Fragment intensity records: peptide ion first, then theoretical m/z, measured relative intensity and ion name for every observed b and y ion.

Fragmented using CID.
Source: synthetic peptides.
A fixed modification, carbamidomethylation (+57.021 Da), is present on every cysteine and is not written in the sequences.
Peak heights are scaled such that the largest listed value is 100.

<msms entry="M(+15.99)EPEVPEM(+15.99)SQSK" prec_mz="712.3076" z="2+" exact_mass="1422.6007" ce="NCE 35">
<Mz>822.366 574.269 1147.530 602.249 921.435 277.085 503.181 1050.477 449.235 596.271 975.380 1190.470 374.138 1277.502 725.313 828.344 461.221 234.145 638.790 1276.573 699.302 1062.412 525.742 362.203 363.160</Mz>
<abundance>100 80 66 49 12 11 6 2 2 1 1 1 1 1 1 1 1 1 1 1 1 1 1 1 1</abundance>
<label>"y7" "y10++" "y10" "b5" "y8" "b2" "b4" "y9" "y4" "y5" "b8" "b10" "b3" "b11" "y6" "b7" "y8++" "y2" "y11++" "y11" "b6" "b9" "y9++" "y3" "y6++"</label>
</msms>

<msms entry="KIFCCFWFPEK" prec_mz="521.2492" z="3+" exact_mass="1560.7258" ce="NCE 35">
<Mz>706.356 373.208 856.384 709.316 708.317 428.696 595.270 353.682 853.424 587.246 427.216 355.162 507.231 389.255 549.285 260.642 1042.464 276.155 187.108 242.186 717.323 643.796 1189.532 275.146 1013.455 147.113 195.131 521.736 520.277 1173.486</Mz>
<abundance>100 55 35 35 34 31 25 23 16 15 14 12 12 11 11 10 8 7 6 5 4 3 2 2 1 1 1 1 1 1</abundance>
<label>"y5" "y3" "b6" "b5" "b10++" "b6++" "b8++" "y5++" "y6" "y8++" "y6++" "b5++" "y7++" "b3" "b4" "y4++" "b7" "y2" "y3++" "b2" "y10++" "b9++" "b8" "b4++" "y7" "y1" "b3++" "b7++" "y4" "y8"</label>
</msms>

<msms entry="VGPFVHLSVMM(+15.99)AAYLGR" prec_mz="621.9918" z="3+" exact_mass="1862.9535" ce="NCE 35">
<Mz>508.288 579.325 607.807 882.950 643.325 678.844 650.362 464.723 760.375 797.397 854.439 399.202 534.289 936.530 345.224 816.917 682.844 845.428 514.257 750.430 1067.571 500.287 732.379 837.462 232.140 928.438 637.346 468.769 419.235 614.315 401.218 1114.538 290.166 319.176 254.648 1214.606 1027.506 1227.622 1285.643 175.119 1364.681</Mz>
<abundance>100 93 88 77 75 69 66 61 58 54 51 36 32 31 30 27 24 24 23 23 22 19 17 17 11 11 11 10 9 7 7 4 4 3 2 2 1 1 1 1 1</abundance>
<label>"y4" "y5" "b11++" "y16++" "b12++" "b13++" "y6" "y8++" "b14++" "y7" "y15++" "y7++" "b10++" "b9" "y3" "b15++" "y12++" "b16++" "y9++" "b7" "b10" "b5" "y13++" "b8" "y2" "y8" "b6" "b9++" "b8++" "y11++" "b4" "y10" "y5++" "b6++" "y4++" "b11" "y9" "y11" "b12" "y1" "y12"</label>
</msms>

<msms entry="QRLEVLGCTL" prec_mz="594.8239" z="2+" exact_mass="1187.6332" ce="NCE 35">
<Mz>739.446 529.277 626.362 563.286 956.498 233.150 796.468 527.294 662.354 450.202 478.753 393.180 904.481 398.251 398.737 285.167 1057.546 791.397 370.227 530.795 1060.582</Mz>
<abundance>100 76 60 56 45 27 23 23 19 18 16 12 9 9 9 7 4 3 2 2 1</abundance>
<label>"b6" "b9++" "b5" "y5" "b8" "y2" "b7" "b4" "y6" "y4" "b8++" "y3" "y8" "b3" "b7++" "b2" "b9" "y7" "b6++" "y9++" "y9"</label>
</msms>

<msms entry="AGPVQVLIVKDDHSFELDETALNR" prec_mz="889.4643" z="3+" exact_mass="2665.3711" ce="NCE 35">
<Mz>1058.039 1171.603 868.454 1001.497 818.400 944.955 877.551 1107.574 703.373 831.374 931.484 982.510 1060.527 1207.595 1294.627 778.482 730.399 716.347 665.398 1120.672 686.883 574.331 773.860 1235.699 924.996 552.314 803.933 1133.073 1189.616 325.187 473.283 1221.137 647.817 1431.686 1246.637 1097.555 1047.031 1005.646 453.246 402.246 1269.664 503.326 604.301 1546.713 895.421 618.353 1372.758 289.162 466.246 1661.740 352.190 560.840 1789.835 1459.790 1888.904 287.669</Mz>
<abundance>100 55 51 48 48 45 43 37 37 33 33 31 27 26 25 22 19 19 19 17 17 16 16 14 13 13 11 11 10 10 9 8 8 8 8 8 7 6 6 6 5 5 5 4 4 4 3 2 2 2 2 1 1 1 1 1</abundance>
<label>"y18++" "y20++" "b16++" "y17++" "y7" "y16++" "b9" "y19++" "y6" "y14++" "y8" "b18++" "y9" "y10" "y11" "b8" "b14++" "y12++" "b7" "b11" "b13++" "y5" "y13++" "b12" "b17++" "b6" "b15++" "b21++" "b22++" "b4" "y4" "y21++" "y11++" "y12" "b23++" "b20++" "b19++" "b10" "b5" "y3" "y22++" "b10++" "y10++" "y13" "y15++" "b12++" "b13" "y2" "y8++" "y14" "y6++" "b11++" "y15" "b14" "y16" "y5++"</label>
</msms>

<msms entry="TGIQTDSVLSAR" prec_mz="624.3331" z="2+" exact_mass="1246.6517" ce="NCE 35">
<Mz>848.447 976.506 616.294 747.400 446.272 545.299 545.341 333.188 488.757 632.373 915.478 400.219 272.160 802.394 501.267 246.156 1002.510 703.326 1073.547 573.809 1089.590 1146.611 374.203 175.119</Mz>
<abundance>100 67 61 48 43 40 40 38 28 26 18 18 16 13 11 7 4 3 2 2 1 1 1 1</abundance>
<label>"y8" "y9" "b6" "y7" "y4" "y10++" "y5" "y3" "y9++" "y6" "b9" "b4" "b3" "b8" "b5" "y2" "b10" "b7" "b11" "y11++" "y10" "y11" "y7++" "y1"</label>
</msms>

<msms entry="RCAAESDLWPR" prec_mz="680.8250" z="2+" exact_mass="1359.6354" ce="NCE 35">
<Mz>571.335 790.315 773.394 388.176 1089.478 588.256 903.399 272.172 1204.542 1044.511 1186.531 458.251 459.213 602.774 545.243 593.769 294.632 973.474 902.437 487.241 317.139 387.201 452.203 395.661 686.362 675.288 338.148</Mz>
<abundance>100 93 21 16 15 12 9 8 8 5 3 3 3 3 2 2 2 2 2 2 1 1 1 1 1 1 1</abundance>
<label>"y4" "b7" "y6" "b3" "b9" "b5" "b8" "y2" "y10" "y9" "b10" "y3" "b4" "y10++" "b9++" "b10++" "b5++" "y8" "y7" "y8++" "b2" "y6++" "b8++" "b7++" "y5" "b6" "b6++"</label>
</msms>

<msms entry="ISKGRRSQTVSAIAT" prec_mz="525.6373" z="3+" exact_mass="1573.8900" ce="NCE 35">
<Mz>692.905 728.423 636.363 462.256 191.103 507.794 557.328 600.844 687.894 304.187 517.285 457.270 201.123 662.372 623.847 785.474 561.324 386.240 877.463 542.341</Mz>
<abundance>100 70 10 5 4 1 1 1 1 1 1 1 1 1 1 1 1 1 1 1</abundance>
<label>"b13++" "b14++" "b12++" "y5" "y2" "b9++" "b10++" "b11++" "y13++" "y3" "y10++" "b8++" "b2" "y7" "y12++" "b7" "y6" "b4" "y9" "b5"</label>
</msms>

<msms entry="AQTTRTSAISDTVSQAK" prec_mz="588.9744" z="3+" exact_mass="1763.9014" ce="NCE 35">
<Mz>783.410 835.416 433.241 465.754 566.783 748.384 817.416 774.387 532.309 509.270 617.307 409.212 666.841 633.357 930.500 558.299 710.357 346.208 474.753 200.103 418.211 732.886 809.905 553.788 510.272 218.150 659.347 948.500 402.198 1019.537 373.693 301.151 317.182 330.177 847.439 266.658 682.362 1132.559 217.124 1017.532 604.312 1207.616 1233.607</Mz>
<abundance>100 94 83 82 75 62 60 60 53 47 45 42 36 34 26 20 20 20 18 16 14 14 14 13 12 10 9 8 6 6 6 5 3 3 3 2 2 1 1 1 1 1 1</abundance>
<label>"y15++" "y8" "y4" "b9++" "b11++" "y7" "b8" "b15++" "y5" "b10++" "b12++" "b8++" "b13++" "y6" "b9" "b5" "b14++" "y3" "y9++" "b2" "y8++" "y14++" "b16++" "y11++" "y10++" "y2" "b6" "y9" "b4" "y10" "b7++" "b3" "y6++" "b6++" "y16++" "y5++" "y13++" "b11" "y4++" "b10" "y12++" "y12" "b12"</label>
</msms>

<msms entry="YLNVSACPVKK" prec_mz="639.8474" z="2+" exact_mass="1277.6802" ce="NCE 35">
<Mz>789.429 501.774 1002.540 391.198 631.360 888.497 702.397 471.329 490.266 558.316 277.155 1004.487 808.366 577.298 1132.582 275.208 444.752 395.218 1115.624 648.335 374.276 905.419</Mz>
<abundance>100 45 35 32 26 26 24 17 13 12 12 7 5 5 4 4 2 2 1 1 1 1</abundance>
<label>"y7" "y9++" "y9" "b3" "y5" "y8" "y6" "y4" "b4" "y10++" "b2" "b9" "b7" "b5" "b10" "y2" "y8++" "y7++" "y10" "b6" "y3" "b8"</label>
</msms>

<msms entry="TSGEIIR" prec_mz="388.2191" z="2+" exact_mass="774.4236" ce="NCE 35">
<Mz>587.351 189.087 401.287 288.203 375.151 674.383 530.330 175.119 337.695 488.235 601.319 246.108 294.179 265.668</Mz>
<abundance>100 32 15 8 8 7 6 4 3 3 3 1 1 1</abundance>
<label>"y5" "b2" "y3" "y2" "b4" "y6" "y4" "y1" "y6++" "b5" "b6" "b3" "y5++" "y4++"</label>
</msms>

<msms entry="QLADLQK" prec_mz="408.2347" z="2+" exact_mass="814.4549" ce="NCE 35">
<Mz>574.320 503.282 388.255 275.171 147.113 242.150 287.663 428.214 541.298 687.404 313.187 669.357 344.205</Mz>
<abundance>100 92 74 42 33 18 16 7 4 2 2 1 1</abundance>
<label>"y5" "y4" "y3" "y2" "y1" "b2" "y5++" "b4" "b5" "y6" "b3" "b6" "y6++"</label>
</msms>

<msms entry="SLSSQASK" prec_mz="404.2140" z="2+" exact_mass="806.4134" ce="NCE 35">
<Mz>607.305 201.123 520.273 288.155 147.113 234.145 360.698 661.315 375.187 574.283 305.182 433.241 503.246 217.124 720.389</Mz>
<abundance>100 31 5 3 2 2 2 2 1 1 1 1 1 1 1</abundance>
<label>"y6" "b2" "y5" "b3" "y1" "y2" "y7++" "b7" "b4" "b6" "y3" "y4" "b5" "y4++" "y7"</label>
</msms>